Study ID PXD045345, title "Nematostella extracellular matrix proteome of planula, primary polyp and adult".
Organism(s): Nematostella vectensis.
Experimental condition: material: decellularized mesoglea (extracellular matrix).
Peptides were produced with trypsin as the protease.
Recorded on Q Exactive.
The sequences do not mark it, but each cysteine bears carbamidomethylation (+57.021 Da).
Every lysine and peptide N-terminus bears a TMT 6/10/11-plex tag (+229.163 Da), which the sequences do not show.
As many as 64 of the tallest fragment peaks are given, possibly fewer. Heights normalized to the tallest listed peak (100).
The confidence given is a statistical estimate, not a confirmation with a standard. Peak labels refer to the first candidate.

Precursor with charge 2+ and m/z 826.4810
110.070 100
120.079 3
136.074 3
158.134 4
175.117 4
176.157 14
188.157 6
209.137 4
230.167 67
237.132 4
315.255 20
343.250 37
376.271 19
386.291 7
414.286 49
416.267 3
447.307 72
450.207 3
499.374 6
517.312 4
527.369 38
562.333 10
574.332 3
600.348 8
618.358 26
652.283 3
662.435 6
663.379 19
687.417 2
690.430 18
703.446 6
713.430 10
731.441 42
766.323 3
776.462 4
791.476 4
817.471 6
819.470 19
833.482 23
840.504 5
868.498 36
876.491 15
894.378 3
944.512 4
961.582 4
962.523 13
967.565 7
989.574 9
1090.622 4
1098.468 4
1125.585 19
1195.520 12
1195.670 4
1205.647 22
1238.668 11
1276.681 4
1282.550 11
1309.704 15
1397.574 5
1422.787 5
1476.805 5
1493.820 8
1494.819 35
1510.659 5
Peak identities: 136.07 [imm. Y] | 230.17 [cleaved tag] | 315.26 [a_1] | 343.25 [b_1] | 376.27 [y_1] | 386.29 [a_2] | 414.29 [b_2] | 447.31 [y_2] | 499.37 [a_3] | 527.37 [b_3] | 562.33 [y_3] | 662.44 [a_4] | 663.38 [y_4] | 690.43 [b_4] | 776.46 [y_5] | 791.48 [a_5] | 817.47 [parent-H2O²⁺] | 819.47 [b_5] | 833.48 [y_6] | 876.49 [b_6] | 944.51 [y_7-H2O] | 961.58 [a_7] | 962.52 [y_7] | 989.57 [b_7] | 1090.62 [b_8] | 1125.59 [y_8] | 1205.65 [b_9] | 1238.67 [y_9] | 1276.68 [b_10] | 1309.70 [y_10]
ID: LALYEGITDAK
Reliability: near certain
PTMs: only the fixed ones; Share of listed intensity explained: 58%; Cleavages seen: 10 of 10; Source protein: COMM domain-containing protein (NEMVEDRAFT_v1g121194, A7SK29); Location: 12-22; Protein's organism: Nematostella vectensis; Observed mass: 1650.947 Da; Order taken from the database: none